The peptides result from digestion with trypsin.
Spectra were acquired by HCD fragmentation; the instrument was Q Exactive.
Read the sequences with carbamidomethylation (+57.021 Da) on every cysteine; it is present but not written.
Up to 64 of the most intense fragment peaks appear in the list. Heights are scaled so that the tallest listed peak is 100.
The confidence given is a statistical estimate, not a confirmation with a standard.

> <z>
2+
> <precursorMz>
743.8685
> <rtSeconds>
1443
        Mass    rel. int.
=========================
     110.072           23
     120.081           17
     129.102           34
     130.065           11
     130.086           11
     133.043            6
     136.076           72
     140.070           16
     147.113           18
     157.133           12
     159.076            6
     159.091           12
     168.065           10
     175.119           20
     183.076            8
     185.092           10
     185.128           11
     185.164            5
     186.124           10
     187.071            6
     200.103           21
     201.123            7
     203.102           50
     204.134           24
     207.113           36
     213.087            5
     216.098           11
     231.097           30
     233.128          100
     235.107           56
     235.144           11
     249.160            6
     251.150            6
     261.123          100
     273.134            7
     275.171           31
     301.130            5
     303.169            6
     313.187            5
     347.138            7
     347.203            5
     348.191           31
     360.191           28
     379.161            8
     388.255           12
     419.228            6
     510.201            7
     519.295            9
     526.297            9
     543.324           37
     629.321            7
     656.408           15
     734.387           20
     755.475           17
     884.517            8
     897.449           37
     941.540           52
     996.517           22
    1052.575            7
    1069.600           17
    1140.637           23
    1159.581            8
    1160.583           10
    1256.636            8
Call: TEPYVYSQMIAGK
Est. probability: 0.99
Modifications: none | Molecular formula: C67H103N15O21S | Precursor error: +3.4 ppm | Backbone bonds with an ion: 10 of 12 | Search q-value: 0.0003 | Order not fixed by the main ion series: T1-E2, S7-Q8
Annotation:
| m/z | ion |
|---|---|
| 129.102 | y1-H2O |
| 130.086 | y1-NH3 |
| 136.076 | imm. Y |
| 147.113 | y1 |
| 186.124 | y2-H2O |
| 203.102 | a2 |
| 204.134 | y2 |
| 213.087 | b2-H2O |
| 231.097 | b2 |
| 275.171 | y3 |
| 347.138 | internal-SQM |
| 360.191 | internal-PYV |
| 379.161 | internal-YSQ |
| 388.255 | y4 |
| 510.201 | internal-YSQM |
| 519.295 | y5 |
| 734.387 | y7 |
| 897.449 | y8 |
| 996.517 | y9 |
| 1159.581 | y10 |
| 1160.583 | y10 isotope |
| 1256.636 | y11 |